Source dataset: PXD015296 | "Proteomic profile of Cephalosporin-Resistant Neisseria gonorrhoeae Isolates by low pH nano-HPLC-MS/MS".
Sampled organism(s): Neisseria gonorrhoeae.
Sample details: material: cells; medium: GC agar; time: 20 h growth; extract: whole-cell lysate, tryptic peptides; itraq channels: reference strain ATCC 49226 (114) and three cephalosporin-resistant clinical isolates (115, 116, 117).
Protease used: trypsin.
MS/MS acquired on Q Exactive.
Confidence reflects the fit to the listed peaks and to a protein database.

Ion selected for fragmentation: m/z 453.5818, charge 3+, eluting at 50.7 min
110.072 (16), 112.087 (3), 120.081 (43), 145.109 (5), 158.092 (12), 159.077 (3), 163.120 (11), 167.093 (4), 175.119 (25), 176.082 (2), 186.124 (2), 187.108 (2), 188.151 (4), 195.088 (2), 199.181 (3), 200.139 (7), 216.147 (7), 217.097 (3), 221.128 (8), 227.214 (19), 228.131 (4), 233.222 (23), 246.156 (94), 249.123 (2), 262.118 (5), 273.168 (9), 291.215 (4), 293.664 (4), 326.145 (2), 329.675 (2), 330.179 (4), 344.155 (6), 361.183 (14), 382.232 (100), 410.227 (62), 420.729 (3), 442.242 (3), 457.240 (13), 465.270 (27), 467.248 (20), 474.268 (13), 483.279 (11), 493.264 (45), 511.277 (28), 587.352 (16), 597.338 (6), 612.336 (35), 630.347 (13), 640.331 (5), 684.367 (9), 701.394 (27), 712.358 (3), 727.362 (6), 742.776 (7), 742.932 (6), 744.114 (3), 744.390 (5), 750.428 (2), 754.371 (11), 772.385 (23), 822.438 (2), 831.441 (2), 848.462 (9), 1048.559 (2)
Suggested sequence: [iTRAQ4plex]-AGHTFNLLDAR
Est. probability: 0.99
Competing matches: none close
Modified residues: an iTRAQ 4-plex tag on the N-terminus
Theoretical neutral mass: 1357.7224 Da
Mass error: +0.8 ppm
From protein: Glycine--tRNA ligase alpha subunit (glyQ, Q5F4Y8)
Position in protein: 248-258
Protein's organism: Neisseria gonorrhoeae
Observed mass: 1357.724 Da
Stretches of unproven order: none
Ion assignments:
110.072: immonium H
112.087: immonium R-NH3
120.081: immonium F
145.109: tag ion
158.092: y1-NH3
167.093: int GH-CO
175.119: y1
188.151: a1
195.088: int GH
216.147: b1
221.128: int TF-CO
246.156: y2
249.123: int TF
262.118: int FN
273.168: b2
329.675: b5(2+)
344.155: y3-NH3
361.183: y3
382.232: a3
410.227: b3
457.240: y4-NH3
474.268: y4
483.279: a4
493.264: b4-H2O
511.277: b4
587.352: y5
640.331: b5-H2O
684.367: y6-NH3
701.394: y6
744.390: a6
754.371: b6-H2O
772.385: b6
831.441: y7-NH3
848.462: y7